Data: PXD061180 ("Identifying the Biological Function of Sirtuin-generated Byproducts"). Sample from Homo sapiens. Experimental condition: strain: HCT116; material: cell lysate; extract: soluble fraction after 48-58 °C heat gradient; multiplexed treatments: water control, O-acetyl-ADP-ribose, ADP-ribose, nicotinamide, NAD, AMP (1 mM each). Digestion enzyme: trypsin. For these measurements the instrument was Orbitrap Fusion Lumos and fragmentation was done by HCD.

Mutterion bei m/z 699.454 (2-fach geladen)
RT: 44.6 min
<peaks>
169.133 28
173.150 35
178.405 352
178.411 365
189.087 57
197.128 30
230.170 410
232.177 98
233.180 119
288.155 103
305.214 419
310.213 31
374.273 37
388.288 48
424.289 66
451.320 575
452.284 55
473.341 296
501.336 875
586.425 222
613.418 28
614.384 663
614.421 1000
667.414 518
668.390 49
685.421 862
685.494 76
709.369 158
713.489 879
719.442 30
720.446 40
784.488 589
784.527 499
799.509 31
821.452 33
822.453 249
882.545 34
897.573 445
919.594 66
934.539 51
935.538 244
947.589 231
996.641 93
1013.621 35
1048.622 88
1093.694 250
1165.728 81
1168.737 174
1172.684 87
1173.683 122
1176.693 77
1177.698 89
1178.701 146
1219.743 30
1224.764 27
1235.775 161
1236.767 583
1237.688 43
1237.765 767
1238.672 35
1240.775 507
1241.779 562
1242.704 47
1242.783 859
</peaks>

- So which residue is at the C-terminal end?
  Residue: lysine (K).

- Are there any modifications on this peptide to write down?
  Yes - a TMTpro tag on the N-terminus and a TMTpro tag on K7.

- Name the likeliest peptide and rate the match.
  (+304.21)-PVIVAYK(+304.21)
Conf.: 0.99
Also possible: none in contention

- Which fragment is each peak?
  305.21 whole tag | 374.27 a1 | 451.32 y1 | 473.34 a2 | 501.34 b2 | 586.43 a3 | 614.38 y2 | 614.42 b3 | 667.41 y3-H2O | 668.39 y3-NH3 | 685.42 y3 | 685.49 a4 | 713.49 b4 | 784.49 y4 | 784.53 b5 | 897.57 y5 | 919.59 a6 | 947.59 b6 | 996.64 y6

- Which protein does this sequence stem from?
  Dolichyl-diphosphooligosaccharide--protein glycosyltransferase subunit 1 (RPN1, P04843), residues 407 to 413.